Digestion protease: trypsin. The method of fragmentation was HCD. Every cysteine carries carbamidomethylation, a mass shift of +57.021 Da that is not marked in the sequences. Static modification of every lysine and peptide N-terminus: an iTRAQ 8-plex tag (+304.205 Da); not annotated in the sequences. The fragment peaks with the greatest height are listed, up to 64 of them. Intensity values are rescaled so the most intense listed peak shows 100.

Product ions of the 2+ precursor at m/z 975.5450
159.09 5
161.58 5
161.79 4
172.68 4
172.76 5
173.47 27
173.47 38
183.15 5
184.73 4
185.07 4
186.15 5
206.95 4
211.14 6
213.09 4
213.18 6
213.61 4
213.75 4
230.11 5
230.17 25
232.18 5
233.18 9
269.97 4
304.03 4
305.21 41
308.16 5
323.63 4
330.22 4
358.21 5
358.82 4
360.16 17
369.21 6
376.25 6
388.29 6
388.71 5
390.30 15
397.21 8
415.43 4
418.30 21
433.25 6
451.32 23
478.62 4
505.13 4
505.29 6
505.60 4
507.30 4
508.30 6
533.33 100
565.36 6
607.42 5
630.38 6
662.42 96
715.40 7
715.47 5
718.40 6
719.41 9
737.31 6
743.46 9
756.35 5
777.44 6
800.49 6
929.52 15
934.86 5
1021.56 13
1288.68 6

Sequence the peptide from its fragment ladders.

The precursor appears at m/z 975.5450 with charge 2+; its neutral mass is 1949.075 Da.

y fragments, read from the C-terminus, starting with one water and one proton (19.018):
y1 451.32: +432.30 = K(+304.21)
y2 565.36: +114.04 = N
y3 662.42: +97.06 = P
y4 777.44: +115.02 = D
y6 1021.56: +244.12 = possibly F + P, or L/I + M (order not shown)
From: last y ion; to: whole peptide (MH+); difference: 928.52 = an unresolved gap

b series from the N-terminal end, starting value H+ (1.007):
b1 418.30: +417.29 = L/I with the terminal +304.21
b2 533.33: +115.03 = D
b3 630.38: +97.05 = P
b4 743.46: +113.08 = L/I
b5 800.49: +57.03 = G
b6 929.52: +129.03 = E
b 1288.68: +359.16 = an unresolved gap
Subtract the last b ion from the whole peptide (MH+, less water): 643.39 = an unresolved gap

These steps get as far as LDPLGE[244.12 Da]DPNK, leaving the gaps open. L = Leu or Ile.

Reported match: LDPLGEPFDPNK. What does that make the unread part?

- PF: calculated 244.121, observed 244.12
Total: 1949.072 Da calculated, 1949.075 Da from the precursor.

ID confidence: confident, 99%
Annotation:
b2: 533.33
y3: 662.42
whole tag: 305.21
y1: 451.32
b1: 418.30
PFD internal: 360.16
a1: 390.30
b6: 929.52
y6: 1021.56
b4: 743.46
PLGE internal: 397.21
b5: 800.49
y4: 777.44
b3: 630.38
PL internal: 211.14
y2: 565.36
b9: 1288.68
a4: 715.47
PL-CO internal: 183.15
DP internal: 213.09